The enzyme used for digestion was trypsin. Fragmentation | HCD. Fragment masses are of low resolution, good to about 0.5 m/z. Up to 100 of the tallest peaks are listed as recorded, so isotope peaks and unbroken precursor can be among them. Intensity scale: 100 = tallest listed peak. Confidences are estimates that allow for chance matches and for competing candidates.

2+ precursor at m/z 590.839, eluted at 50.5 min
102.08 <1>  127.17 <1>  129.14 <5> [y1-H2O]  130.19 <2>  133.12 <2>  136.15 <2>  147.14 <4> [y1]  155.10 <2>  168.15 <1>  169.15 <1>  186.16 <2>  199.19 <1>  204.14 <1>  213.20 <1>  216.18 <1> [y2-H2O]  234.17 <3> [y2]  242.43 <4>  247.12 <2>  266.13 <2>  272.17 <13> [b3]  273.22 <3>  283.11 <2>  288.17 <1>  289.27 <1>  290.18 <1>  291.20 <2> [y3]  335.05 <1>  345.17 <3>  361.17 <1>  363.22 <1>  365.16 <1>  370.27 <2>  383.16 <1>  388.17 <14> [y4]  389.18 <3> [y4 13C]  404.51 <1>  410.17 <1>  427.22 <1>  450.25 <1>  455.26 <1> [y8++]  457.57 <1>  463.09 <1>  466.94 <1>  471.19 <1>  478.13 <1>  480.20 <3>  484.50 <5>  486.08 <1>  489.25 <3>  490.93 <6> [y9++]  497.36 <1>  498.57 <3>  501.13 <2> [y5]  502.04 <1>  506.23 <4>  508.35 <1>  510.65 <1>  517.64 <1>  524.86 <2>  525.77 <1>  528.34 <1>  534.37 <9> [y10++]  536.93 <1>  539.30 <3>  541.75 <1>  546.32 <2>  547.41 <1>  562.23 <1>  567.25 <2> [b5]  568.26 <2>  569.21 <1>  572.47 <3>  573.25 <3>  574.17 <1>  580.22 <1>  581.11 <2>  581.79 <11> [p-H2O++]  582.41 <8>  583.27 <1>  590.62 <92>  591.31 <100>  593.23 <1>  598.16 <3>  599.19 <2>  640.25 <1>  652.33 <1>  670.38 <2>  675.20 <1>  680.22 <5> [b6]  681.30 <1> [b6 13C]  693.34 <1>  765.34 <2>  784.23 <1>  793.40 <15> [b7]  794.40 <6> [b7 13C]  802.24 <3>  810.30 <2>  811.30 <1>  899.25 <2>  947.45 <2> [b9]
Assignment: LSAH[Carbamidomethyl]TILPGSK
Confidence: medium
Neutral mass: 1179.663 Da